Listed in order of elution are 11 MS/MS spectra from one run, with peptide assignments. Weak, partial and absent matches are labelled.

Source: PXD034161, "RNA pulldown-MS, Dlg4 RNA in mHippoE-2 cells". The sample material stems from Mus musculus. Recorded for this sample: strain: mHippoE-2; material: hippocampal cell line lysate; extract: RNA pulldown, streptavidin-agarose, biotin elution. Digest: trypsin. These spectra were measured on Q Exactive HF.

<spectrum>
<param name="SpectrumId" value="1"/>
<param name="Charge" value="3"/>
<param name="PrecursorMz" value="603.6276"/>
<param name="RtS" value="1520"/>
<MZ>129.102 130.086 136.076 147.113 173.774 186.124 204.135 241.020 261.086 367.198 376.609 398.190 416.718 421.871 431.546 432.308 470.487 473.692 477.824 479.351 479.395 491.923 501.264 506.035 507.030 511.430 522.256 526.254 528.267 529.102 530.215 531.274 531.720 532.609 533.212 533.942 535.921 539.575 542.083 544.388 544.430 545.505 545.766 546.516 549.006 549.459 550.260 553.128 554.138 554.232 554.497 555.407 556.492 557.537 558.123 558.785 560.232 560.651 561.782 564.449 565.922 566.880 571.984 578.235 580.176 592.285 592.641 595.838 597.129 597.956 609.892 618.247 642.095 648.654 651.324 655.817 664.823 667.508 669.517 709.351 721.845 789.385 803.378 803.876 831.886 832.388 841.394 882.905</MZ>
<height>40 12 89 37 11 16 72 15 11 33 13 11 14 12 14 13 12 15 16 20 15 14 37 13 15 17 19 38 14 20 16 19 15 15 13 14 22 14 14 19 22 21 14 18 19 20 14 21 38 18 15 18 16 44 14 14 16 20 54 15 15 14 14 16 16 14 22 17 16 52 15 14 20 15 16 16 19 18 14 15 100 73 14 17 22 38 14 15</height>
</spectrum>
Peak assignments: -
Suggested sequence: none found
Measured neutral mass: 1807.861 Da

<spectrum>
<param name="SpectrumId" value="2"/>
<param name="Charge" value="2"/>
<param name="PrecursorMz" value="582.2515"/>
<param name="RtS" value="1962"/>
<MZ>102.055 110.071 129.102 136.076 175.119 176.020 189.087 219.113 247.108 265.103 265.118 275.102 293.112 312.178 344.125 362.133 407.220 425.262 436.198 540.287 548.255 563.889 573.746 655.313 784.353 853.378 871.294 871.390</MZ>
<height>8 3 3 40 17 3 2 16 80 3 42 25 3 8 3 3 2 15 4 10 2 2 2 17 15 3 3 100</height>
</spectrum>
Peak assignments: -
Suggested sequence: unidentified
Measured neutral mass: 1162.488 Da

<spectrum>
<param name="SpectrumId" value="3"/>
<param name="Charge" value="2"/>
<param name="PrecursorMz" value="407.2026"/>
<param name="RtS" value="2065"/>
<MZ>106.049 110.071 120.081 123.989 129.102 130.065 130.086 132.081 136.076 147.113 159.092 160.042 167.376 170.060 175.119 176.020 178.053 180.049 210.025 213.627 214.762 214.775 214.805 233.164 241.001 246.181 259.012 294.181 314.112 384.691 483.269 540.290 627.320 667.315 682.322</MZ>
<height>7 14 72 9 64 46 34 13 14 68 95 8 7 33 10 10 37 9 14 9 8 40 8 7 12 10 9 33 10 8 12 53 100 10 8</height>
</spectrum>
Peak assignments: y1 +R = 175.119 | y4++ +PGP = 213.627 | y5 +G = 483.269 | y6 +G = 540.290 | y7 +S = 627.320 | immonium W = 159.092
Suggested sequence: WSGGPGPR - 0.95
PTMs: none; Molecular formula: C36H52N12O10; Protein's organism: Mus musculus; Measured neutral mass: 812.391 Da

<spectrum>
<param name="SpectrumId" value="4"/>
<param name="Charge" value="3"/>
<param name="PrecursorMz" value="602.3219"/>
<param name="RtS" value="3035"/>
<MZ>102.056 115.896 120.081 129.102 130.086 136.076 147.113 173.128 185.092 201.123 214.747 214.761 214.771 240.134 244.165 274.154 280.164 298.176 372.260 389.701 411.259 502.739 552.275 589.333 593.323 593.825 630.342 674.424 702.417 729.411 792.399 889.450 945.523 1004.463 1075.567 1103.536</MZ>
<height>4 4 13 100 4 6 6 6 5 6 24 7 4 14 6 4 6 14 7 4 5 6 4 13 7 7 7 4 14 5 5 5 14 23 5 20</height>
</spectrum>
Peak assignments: -
Suggested sequence: no reliable match
Measured neutral mass: 1803.944 Da

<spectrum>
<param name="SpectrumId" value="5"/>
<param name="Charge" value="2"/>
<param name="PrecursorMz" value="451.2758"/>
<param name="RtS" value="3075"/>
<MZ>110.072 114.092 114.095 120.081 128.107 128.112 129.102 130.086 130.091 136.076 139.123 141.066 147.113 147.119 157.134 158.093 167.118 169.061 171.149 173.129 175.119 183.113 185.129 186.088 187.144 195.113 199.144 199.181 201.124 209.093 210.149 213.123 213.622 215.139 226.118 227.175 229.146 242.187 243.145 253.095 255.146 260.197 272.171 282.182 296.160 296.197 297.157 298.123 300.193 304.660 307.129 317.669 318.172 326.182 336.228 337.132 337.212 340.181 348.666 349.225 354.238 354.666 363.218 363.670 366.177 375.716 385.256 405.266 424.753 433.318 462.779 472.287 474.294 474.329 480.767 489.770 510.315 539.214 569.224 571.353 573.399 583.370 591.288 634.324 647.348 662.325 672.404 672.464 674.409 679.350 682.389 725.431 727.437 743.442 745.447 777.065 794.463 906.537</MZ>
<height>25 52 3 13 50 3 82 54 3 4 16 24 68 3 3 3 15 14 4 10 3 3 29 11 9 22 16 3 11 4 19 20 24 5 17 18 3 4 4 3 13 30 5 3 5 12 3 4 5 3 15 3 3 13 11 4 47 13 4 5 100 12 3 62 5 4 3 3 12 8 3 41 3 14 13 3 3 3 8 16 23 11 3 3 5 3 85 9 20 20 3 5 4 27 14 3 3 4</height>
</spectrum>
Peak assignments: -
Suggested sequence: no confident match
Measured neutral mass: 900.537 Da

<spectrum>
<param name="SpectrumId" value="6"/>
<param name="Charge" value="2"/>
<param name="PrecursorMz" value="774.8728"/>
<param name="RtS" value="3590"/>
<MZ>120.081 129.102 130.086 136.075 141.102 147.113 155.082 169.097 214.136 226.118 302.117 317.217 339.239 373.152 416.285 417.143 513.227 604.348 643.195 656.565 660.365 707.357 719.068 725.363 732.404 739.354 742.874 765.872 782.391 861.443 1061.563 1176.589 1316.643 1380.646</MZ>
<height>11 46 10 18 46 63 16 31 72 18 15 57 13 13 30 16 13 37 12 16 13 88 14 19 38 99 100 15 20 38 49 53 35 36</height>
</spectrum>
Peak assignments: -
Suggested sequence: not identified
Measured neutral mass: 1547.731 Da

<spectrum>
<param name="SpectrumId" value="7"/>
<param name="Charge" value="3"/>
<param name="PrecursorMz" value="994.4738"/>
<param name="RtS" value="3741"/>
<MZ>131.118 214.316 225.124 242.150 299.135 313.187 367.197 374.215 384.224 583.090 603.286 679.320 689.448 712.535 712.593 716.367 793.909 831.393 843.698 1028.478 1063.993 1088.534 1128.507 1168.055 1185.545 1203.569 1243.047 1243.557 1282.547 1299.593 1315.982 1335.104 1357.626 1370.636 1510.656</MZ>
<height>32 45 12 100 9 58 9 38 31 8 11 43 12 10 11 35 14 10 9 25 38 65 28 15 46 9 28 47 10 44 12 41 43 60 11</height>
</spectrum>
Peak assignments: -
Suggested sequence: no reliable match
Measured neutral mass: 2980.400 Da

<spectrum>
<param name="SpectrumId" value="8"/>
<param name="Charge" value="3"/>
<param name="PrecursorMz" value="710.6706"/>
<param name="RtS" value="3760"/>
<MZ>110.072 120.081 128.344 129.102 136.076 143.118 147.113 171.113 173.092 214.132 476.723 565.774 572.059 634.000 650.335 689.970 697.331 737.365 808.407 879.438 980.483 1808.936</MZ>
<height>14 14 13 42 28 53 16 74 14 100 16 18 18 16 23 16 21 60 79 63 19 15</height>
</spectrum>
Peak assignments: -
Suggested sequence: none found
Measured neutral mass: 2128.990 Da

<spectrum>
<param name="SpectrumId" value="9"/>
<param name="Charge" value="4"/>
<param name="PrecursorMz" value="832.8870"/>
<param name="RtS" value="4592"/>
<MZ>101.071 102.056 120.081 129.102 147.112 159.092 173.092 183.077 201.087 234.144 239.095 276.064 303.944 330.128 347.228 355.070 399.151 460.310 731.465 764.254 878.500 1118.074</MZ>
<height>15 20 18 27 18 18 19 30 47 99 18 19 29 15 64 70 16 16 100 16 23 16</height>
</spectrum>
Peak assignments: -
Suggested sequence: no reliable match
Measured neutral mass: 3327.519 Da

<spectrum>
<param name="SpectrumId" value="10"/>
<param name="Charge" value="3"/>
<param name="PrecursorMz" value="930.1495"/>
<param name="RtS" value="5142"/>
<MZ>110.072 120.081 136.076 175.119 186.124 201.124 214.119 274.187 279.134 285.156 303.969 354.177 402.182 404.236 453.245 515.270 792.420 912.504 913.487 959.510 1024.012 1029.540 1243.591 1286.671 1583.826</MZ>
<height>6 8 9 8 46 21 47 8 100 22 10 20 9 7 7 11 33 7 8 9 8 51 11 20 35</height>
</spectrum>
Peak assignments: -
Suggested sequence: none found
Measured neutral mass: 2787.427 Da

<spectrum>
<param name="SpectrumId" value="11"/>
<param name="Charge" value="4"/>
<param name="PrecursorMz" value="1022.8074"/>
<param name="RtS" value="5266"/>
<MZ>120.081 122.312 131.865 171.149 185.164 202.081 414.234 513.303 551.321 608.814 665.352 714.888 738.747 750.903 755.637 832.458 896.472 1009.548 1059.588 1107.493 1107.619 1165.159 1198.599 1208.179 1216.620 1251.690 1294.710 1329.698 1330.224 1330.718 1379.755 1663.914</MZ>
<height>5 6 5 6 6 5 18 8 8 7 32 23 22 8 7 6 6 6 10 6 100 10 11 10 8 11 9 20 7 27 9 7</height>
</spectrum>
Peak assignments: -
Suggested sequence: no peptide assigned
Measured neutral mass: 4087.200 Da